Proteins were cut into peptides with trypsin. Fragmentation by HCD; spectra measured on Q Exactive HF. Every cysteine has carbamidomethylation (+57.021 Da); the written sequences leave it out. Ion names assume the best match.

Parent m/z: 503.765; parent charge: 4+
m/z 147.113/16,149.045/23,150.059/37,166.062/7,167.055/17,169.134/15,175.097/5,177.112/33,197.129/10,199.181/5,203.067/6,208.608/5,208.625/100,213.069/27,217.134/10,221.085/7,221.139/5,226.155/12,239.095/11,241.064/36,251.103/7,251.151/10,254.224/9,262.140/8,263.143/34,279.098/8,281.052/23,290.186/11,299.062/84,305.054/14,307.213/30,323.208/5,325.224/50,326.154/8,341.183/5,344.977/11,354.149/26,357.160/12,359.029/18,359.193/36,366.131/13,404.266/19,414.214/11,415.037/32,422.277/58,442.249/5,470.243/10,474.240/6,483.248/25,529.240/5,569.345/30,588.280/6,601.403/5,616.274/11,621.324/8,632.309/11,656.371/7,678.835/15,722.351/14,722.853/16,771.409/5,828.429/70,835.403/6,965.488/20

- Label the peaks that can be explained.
  147.113 is y1 +K | 262.140 is y2 +D | 359.193 is y3 +P | 632.309 is y5 +CL | 828.429 is y7 +PV | 965.488 is y8 +H | 483.248 is y8^2 | 621.324 is y10^2 +YI | 678.835 is y11^2 +D | 722.351 is y12^2 +S | 226.155 is b2 +KP | 325.224 is b3 +V | 422.277 is b4 +P | 569.345 is b5 +F | 656.371 is b6 +S | 771.409 is b7 +D | 341.183 is y3-18 | 474.240 is y8-18^2 | 835.403 is y14-18^2 | 307.213 is b3-18 | 404.266 is b4-18 | 357.160 is internal PVC | 366.131 is internal SDY | 414.214 is internal YIH | 470.243 is internal PVCL | 529.240 is internal DYIH | 722.853 is y12^2+i

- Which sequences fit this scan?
  KPVPFSDYIHPVCLPDK
Assignment confidence: confident, 99%